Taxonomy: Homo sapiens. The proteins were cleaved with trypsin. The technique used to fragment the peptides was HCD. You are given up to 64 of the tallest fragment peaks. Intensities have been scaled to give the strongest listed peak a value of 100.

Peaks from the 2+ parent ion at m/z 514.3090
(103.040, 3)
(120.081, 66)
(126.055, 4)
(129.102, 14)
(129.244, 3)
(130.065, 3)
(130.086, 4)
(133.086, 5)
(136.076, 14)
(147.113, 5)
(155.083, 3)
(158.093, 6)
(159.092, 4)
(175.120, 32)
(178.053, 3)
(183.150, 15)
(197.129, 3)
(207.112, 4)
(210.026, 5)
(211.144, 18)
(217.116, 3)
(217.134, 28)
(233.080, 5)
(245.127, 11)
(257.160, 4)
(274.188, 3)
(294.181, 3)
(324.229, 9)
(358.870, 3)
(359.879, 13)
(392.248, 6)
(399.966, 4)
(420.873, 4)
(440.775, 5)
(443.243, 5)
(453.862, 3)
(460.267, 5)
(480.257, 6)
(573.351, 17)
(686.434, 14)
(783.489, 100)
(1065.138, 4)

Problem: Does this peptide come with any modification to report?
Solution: None to report.

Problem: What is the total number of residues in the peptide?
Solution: 8 residues.

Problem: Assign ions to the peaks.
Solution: y1 +R 175.120 | y2 +V 274.188 | y3 +W 460.267 | y4 +L 573.351 | y5 +L 686.434 | y6 +P 783.489 | y6++ 392.248 | y7++ +P 440.775 | b2 +FP 245.127 | y1-NH3 158.093 | y2-NH3 257.160 | y3-NH3 443.243 | a2 217.134 | int. PL-CO 183.150 | int. PL 211.144 | int. PLL 324.229 | immonium F 120.081 | immonium W 159.092

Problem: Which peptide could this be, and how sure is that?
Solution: FPPLLWVR
How sure: 99%